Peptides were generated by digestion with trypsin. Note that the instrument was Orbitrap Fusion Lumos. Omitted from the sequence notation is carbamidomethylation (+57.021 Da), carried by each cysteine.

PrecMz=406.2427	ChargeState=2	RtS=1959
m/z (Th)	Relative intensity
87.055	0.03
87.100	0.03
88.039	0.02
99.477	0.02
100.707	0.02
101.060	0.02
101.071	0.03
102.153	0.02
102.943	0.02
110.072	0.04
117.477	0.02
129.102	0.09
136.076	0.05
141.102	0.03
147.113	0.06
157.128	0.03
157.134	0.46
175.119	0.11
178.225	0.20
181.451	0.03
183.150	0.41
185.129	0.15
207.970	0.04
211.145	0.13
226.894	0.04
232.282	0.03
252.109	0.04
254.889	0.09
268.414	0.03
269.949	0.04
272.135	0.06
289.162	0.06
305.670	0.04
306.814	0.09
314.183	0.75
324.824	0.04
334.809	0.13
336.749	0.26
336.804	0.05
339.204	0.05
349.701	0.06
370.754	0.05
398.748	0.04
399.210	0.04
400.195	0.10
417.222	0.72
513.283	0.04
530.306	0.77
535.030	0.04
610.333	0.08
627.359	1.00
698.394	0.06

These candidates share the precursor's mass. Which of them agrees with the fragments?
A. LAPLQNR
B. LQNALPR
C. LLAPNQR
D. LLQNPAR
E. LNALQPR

The answer is A. Matched b and y ions: 9 for A, 3 for B, 4 for C, 3 for D and 3 for E.

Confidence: secure
Ions assigned: 175.12 y1, 289.16 y2, 417.22 y3, 530.31 y4, 627.36 y5, 314.18 y5^2, 698.39 y6, 349.70 y6^2, 185.13 b2, 272.14 y2-17, 399.21 y3-18, 400.20 y3-17, 513.28 y4-17, 610.33 y5-17, 305.67 y5-17^2, 157.13 a2, 183.15 internal-PL-28, 211.15 internal-PL, 339.20 internal-PLQ, 87.06 N immonium, 101.07 Q immonium